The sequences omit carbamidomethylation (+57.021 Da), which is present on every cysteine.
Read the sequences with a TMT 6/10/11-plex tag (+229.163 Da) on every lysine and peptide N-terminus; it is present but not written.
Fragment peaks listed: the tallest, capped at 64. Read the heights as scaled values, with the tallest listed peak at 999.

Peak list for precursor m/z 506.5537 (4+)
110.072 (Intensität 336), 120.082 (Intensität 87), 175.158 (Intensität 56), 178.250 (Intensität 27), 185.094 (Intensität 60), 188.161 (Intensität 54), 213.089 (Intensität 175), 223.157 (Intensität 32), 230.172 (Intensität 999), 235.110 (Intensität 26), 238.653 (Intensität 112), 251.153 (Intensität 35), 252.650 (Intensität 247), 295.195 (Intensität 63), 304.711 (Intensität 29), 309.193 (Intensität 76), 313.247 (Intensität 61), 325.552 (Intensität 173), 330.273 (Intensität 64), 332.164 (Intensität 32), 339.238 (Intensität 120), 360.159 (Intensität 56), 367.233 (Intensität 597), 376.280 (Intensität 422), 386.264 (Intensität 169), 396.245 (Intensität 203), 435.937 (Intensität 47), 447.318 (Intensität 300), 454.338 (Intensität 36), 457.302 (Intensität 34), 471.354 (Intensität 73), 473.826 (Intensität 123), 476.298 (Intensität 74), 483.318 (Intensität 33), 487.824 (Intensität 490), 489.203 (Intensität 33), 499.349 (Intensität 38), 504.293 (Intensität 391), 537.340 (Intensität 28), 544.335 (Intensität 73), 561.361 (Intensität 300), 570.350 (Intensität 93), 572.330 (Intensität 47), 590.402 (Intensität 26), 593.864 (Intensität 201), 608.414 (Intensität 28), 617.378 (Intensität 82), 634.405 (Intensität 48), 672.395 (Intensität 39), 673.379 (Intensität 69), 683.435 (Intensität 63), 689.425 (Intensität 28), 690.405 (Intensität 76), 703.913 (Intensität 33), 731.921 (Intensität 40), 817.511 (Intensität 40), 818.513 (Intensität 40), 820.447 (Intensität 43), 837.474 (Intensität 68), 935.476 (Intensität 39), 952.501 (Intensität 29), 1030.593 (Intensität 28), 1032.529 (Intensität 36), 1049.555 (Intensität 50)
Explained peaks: 376.280 [y1 +K]; 447.318 [y2 +A]; 561.361 [y3 +N]; 690.405 [y4 +E]; 837.474 [y5 +F]; 952.501 [y6 +D]; 1049.555 [y7 +P]; 703.913 [y8^2 +K]; 367.233 [b1 +H]; 504.293 [b2 +H]; 252.650 [b2^2]; 617.378 [b3 +L]; 309.193 [b3^2]; 487.824 [b4^2 +K]; 325.552 [b4^3]; 593.864 [b6^2 +PD]; 396.245 [b6^3]; 731.921 [b8^2 +FE]; 544.335 [y3-NH3]; 672.395 [y4-H2O]; 673.379 [y4-NH3]; 820.447 [y5-NH3]; 935.476 [y6-NH3]; 1032.529 [y7-NH3]; 339.238 [a1]; 476.298 [a2]; 185.094 [int PD-CO]; 213.089 [int PD]; 223.157 [int HL-CO]; 251.153 [int HL]; 360.159 [int PDF]; 471.354 [int LK]; 489.203 [int PDFE]; 570.350 [int KPD]; 608.414 [int HLK]; 683.435 [int LKPD]; 110.072 [imm(H)]; 120.082 [imm(F)]; 230.172 [cleaved tag]
ID: HHLKPDFENAK - 99%
Explained intensity: 83% | Cleavages seen: 10 of 10 | Organism: Desulfitobacterium hafniense | Observed mass: 2022.186 Da

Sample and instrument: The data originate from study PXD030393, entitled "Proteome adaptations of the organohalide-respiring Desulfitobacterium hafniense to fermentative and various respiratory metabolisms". Organism: Desulfitobacterium hafniense DCB-2. Conditions of this sample: strain: DCB-2; material: cells; extract: OFF-Gel peptide fraction; fraction: 09. The enzyme used for digestion was trypsin. Instrument and fragmentation method: Orbitrap Fusion Lumos, HCD.